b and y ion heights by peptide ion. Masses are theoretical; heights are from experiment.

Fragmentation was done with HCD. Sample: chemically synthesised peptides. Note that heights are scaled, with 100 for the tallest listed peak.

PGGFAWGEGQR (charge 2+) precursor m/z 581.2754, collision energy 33
155.08	24 <b2>
175.12	18 <y1>
212.10	47 <b3>
303.18	1 <y2>
359.17	20 <b4>
360.20	21 <y3>
366.67	1 <y6^2>
430.21	19 <b5>
489.24	7 <y4>
504.24	1 <y9^2>
546.26	63 <y5>
616.29	4 <b6>
673.31	2 <b7>
732.34	78 <y6>
803.38	74 <y7>
950.45	16 <y8>
1007.47	43 <y9>
1064.49	100 <y10>

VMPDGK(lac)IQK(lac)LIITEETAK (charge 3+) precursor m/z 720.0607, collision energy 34
147.11	25 <y1>
218.15	13 <y2>
231.12	26 <b2>
319.20	24 <y3>
328.17	4 <b3>
448.24	21 <y4>
571.30	4 <b9^2>
577.28	23 <y5>
678.33	76 <y6>
700.33	12 <b6>
791.41	100 <y7>
813.42	7 <b7>
904.50	72 <y8>
941.48	14 <b8>
1017.58	35 <y9>
1141.59	9 <b9>
1217.70	11 <y10>
1345.76	10 <y11>
1458.84	5 <y12>

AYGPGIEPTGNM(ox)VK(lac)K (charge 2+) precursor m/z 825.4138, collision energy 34
147.11	15 <y1>
235.11	7 <b2>
292.13	4 <b3>
347.23	30 <y2>
446.20	8 <b5>
446.30	4 <y3>
481.75	5 <y8^2>
559.29	8 <b6>
593.33	4 <y4>
679.85	18 <y12^2>
688.33	4 <b7>
708.36	4 <y13^2>
764.40	8 <y6>
962.50	100 <y8>
1091.54	31 <y9>
1261.65	11 <y11>

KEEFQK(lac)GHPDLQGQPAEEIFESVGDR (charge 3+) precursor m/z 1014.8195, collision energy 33
175.12	100 <y1>
533.27	17 <y5>
534.26	10 <b4>
634.80	8 <b10^2>
662.31	16 <y6>
662.31	16 <b5>
674.82	12 <y12^2>
755.37	12 <b12^2>
809.38	35 <y7>
847.91	9 <b14^2>
922.46	18 <y8>
993.97	8 <y18^2>
996.48	38 <b17^2>
1051.51	15 <y9>
1056.51	42 <b8>
1180.55	23 <y10>
1268.59	9 <b10>
1348.64	87 <y12>
1348.65	87 <b23^2>
1509.73	18 <b12>